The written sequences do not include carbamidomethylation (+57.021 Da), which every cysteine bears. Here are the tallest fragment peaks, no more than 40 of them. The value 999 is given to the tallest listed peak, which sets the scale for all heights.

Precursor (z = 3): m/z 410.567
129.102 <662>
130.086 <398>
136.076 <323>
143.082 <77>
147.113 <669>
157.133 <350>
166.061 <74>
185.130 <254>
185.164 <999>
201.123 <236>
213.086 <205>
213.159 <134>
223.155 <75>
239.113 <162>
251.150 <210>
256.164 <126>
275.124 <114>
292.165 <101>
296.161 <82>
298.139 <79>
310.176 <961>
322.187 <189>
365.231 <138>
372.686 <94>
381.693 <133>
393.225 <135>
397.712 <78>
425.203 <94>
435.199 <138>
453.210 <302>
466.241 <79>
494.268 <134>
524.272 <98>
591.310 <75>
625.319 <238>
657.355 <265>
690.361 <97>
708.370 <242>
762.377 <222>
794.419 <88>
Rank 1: VIAALHTVDYK
Confidence in the match: secure
Elemental formula: C57H92N14O16
Calculated monoisotopic mass: 1228.6816 Da
Intensity explained: 79%
Backbone bonds with an ion: 7 of 10
From protein: Aminoglycoside phosphotransferase (Rmet_0972, Q1LPR8)
Location: 150-160
Organism: Cupriavidus metallidurans
Observed mass: 1228.679 Da
Order not fixed by the main ion series: V1-I2, A3-L5
Interpreted peaks: {"147.113": "y1", "310.176": "y2", "425.203": "y3", "524.272": "y4", "625.319": "y5", "762.377": "y6", "381.693": "y6²⁺", "213.159": "b2", "129.102": "y1-H2O", "130.086": "y1-NH3", "292.165": "y2-H2O", "372.686": "y6-H2O²⁺", "185.164": "a2", "143.082": "internal AA", "157.133": "internal IA-CO", "185.130": "internal IA", "201.123": "internal TV", "223.155": "internal LH-CO", "239.113": "internal HT", "251.150": "internal LH", "256.164": "internal IAA", "322.187": "internal ALH", "393.225": "internal AALH", "453.210": "internal HTVD", "136.076": "immonium Y"}

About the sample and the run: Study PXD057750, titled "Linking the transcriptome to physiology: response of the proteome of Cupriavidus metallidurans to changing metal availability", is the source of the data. The biological material was derived from Cupriavidus metallidurans CH34. Protease used: trypsin. Data were collected with HCD fragmentation on Orbitrap Exploris 480.